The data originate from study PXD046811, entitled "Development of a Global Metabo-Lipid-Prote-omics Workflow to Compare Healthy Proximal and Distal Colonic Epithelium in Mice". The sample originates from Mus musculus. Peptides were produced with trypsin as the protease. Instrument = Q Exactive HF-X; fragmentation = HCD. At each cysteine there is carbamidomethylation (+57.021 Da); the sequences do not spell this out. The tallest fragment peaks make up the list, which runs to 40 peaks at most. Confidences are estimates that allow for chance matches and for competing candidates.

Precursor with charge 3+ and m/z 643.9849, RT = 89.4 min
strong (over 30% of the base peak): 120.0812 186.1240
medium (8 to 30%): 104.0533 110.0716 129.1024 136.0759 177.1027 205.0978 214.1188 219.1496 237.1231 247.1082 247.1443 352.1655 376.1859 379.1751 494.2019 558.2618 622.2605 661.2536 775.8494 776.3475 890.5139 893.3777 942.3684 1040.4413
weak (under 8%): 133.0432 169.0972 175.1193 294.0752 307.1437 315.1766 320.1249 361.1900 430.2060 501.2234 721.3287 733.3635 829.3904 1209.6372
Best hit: GFFIKPTVFGDVQDGM[+15.9949]R
Confidence: high
Mods: oxidation on M16
Bonds covered: 10 of 16
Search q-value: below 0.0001
From protein: Aldehyde dehydrogenase X, mitochondrial (Aldh1b1, Q9CZS1)
Taxon: Mus musculus
Order not shown by the fragments: G1-F2, K5-V8, G10-D11, G15-M16
Peak annotations: 175.1193 -> y1 | 379.1751 -> y3 | 494.2019 -> y4 | 622.2605 -> y5 | 721.3287 -> y6 | 893.3777 -> y8 | 1040.4413 -> y9 | 733.3635 -> y13^2+ | 205.0978 -> b2 | 352.1655 -> b3 | 890.5139 -> b8 | 1209.6372 -> b11 | 315.1766 -> y3-CH4SO | 430.2060 -> y4-CH4SO | 558.2618 -> y5-CH4SO | 177.1027 -> a2 | 219.1496 -> int(VF-CO) | 247.1443 -> int(VF) | 320.1249 -> int(FGD) | 104.0533 -> imm M | 120.0812 -> imm F